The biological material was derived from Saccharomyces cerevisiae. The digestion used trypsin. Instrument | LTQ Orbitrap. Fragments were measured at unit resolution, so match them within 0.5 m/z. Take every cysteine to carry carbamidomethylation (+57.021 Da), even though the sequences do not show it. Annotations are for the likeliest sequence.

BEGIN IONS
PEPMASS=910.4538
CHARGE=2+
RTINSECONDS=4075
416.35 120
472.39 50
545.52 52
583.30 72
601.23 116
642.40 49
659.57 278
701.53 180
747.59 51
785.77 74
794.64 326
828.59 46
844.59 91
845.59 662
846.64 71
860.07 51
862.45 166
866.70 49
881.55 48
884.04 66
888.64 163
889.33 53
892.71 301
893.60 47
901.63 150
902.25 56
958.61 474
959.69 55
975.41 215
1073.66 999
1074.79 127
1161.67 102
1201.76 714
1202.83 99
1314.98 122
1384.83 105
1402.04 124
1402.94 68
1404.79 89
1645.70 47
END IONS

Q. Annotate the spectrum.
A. y3 +QIR at 416.35; y4 +E at 545.52; y5 +N at 659.57; y6 +W at 845.59; y7 +I at 958.61; y8 +D at 1073.66; y9 +K at 1201.76; y10 +I at 1314.98; y11 +S at 1402.04; y11²⁺ at 701.53; y13²⁺ +GE at 794.64; y14²⁺ +M at 860.07; b7 at 747.59; b8 +D at 862.45; b9 +I at 975.41; b10 +W at 1161.67; b12 +NE at 1404.79; y5-NH3 at 642.40; y6-NH3 at 828.59; y11-NH3 at 1384.83; b8-H2O at 844.59; prec-H2O²⁺ at 901.63; y6 iso1 at 846.64; y7 iso1 at 959.69; y8 iso1 at 1074.79; y9 iso1 at 1202.83; y11 iso1 at 1402.94

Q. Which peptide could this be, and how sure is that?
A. TMGESIKDIWNEQIR (secure)

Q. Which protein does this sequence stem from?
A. MICOS complex subunit MIC12 (MIC12, P38341), residues 80 to 94.

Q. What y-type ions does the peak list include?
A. y3, y4, y5, y6, y7, y8, y9, y10, y11, y13 and y14.

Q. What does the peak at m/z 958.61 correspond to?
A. m/z 958.61 is labelled y7, which refers to the last 7 residues (IWNEQIR), charge 1+.